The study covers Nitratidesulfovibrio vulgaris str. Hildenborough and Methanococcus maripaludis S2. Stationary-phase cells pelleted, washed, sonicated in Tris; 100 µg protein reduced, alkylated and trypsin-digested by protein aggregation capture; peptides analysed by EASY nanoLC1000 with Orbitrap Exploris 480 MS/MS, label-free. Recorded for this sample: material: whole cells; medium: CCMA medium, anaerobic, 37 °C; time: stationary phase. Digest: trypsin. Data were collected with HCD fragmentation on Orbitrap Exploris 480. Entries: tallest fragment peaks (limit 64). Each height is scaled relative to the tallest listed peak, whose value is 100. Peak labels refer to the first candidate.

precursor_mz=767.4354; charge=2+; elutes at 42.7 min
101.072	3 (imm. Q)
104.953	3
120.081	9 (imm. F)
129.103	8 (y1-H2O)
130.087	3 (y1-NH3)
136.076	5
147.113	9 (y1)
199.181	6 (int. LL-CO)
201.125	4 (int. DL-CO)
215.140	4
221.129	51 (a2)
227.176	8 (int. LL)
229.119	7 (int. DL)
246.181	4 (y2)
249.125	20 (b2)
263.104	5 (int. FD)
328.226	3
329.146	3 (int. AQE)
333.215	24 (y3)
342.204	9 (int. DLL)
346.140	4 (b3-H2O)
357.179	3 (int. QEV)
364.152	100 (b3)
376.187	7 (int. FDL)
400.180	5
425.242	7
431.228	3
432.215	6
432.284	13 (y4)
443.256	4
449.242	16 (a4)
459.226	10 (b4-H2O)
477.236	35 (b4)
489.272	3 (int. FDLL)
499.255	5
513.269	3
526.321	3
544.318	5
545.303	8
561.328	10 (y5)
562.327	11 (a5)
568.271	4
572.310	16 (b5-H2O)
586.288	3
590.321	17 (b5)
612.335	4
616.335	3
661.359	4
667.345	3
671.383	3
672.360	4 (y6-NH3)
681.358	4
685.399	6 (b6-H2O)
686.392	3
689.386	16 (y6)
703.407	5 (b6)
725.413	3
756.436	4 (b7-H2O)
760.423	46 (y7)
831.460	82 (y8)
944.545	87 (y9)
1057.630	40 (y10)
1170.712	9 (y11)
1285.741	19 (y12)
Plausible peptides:
* TFDLLLAAQEVSVK: confident, 99%
Chemical formula: C70H116N16O22
Calculated monoisotopic mass: 1532.8450 Da
Precursor mass error: +7.3 ppm
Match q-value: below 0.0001
From protein: Cytochrome c nitrite reductase subunit NrfA (nrfA, Q72EF3)
Residues: 372-385
Organism: Nitratidesulfovibrio vulgaris
Stretches of unproven order: T1-F2